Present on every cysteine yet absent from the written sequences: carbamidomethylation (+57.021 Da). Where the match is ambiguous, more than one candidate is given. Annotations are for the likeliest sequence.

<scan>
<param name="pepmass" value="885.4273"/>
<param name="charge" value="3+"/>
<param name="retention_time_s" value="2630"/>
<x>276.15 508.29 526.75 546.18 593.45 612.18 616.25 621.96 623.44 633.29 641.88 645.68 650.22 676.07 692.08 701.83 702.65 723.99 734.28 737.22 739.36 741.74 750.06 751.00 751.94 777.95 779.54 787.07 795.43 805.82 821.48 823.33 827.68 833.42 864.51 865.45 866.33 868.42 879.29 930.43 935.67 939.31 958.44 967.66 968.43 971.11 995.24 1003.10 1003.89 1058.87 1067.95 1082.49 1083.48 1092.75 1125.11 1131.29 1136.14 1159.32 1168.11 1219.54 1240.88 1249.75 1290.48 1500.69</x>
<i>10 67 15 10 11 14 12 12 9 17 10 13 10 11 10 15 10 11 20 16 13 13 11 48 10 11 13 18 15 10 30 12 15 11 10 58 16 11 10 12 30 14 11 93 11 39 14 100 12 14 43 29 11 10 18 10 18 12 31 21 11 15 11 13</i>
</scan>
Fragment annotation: y(4) = 508.29, y(5) = 623.44, b(6) = 650.22, y(14) 2+ = 751.00, b(16) 2+ = 787.07, b(17)-H2O 2+ or b(25)-H2O 3+ = 821.48, y(7) = 823.33, y(17) 2+ = 865.45, y(18) 2+ = 939.31, y(19) 2+ = 967.66, y(9) = 995.24, y(20) 2+ = 1003.10, y(21) 2+ = 1067.95, y(10) = 1082.49, y(23) 2+ = 1168.11, y(11) = 1219.54, y(24) 2+ = 1249.75, y(12) = 1290.48, y(14) = 1500.69
Top candidate: GVYSNEAGM[Oxidation]GTAPIAHSTATVDHPVR 99%
PTMs: oxidation on M9
Mass error: +1.7 ppm
Intensity explained: 51%
Bond coverage: 15 of 25
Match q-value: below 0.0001
Source protein: Amino acid carrier protein (agcS, D6GT03)

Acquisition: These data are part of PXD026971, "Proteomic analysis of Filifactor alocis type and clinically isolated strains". The sample was sourced from Filifactor alocis. Sample details: material: cells; medium: fastidious anaerobe agar; time: 3 days; extract: tryptic digest (PreOmics iST). Digestion enzyme: trypsin. The mass spectrometer used was Orbitrap Fusion, with HCD as the fragmentation method. Fragment masses are of low resolution, good to about 0.5 m/z.